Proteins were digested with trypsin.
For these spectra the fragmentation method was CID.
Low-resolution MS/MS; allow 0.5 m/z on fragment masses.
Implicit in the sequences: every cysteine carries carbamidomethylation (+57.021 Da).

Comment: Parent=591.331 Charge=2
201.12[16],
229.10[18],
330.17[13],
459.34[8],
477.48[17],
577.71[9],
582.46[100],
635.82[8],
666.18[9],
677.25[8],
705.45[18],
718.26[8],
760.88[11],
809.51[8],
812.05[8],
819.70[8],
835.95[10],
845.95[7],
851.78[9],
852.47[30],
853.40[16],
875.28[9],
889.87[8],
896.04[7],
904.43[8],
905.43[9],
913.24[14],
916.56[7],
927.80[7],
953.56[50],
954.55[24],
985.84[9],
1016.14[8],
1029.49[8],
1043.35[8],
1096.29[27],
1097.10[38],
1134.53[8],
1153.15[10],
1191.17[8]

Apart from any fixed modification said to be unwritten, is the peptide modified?
Yes. Modification list: a heavy SILAC label on K9.

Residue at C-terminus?
Lysine (K)

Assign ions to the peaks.
582.46: prec-18^2, 953.56: y7, 852.47: y6, 954.55: y7 iso1, 229.10: b2, 705.45: y5, 477.48: y7^2, 853.40: y6 iso1, 201.12: a2, 330.17: b3, 1029.49: b8, 916.56: b7

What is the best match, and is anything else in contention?
1. DLTFYYLIK[Label:13C(6)] (confidence 99%)

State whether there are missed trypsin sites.
None were missed.

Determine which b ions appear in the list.
b2, b3, b7 and b8.

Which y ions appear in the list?
y5, y6 and y7.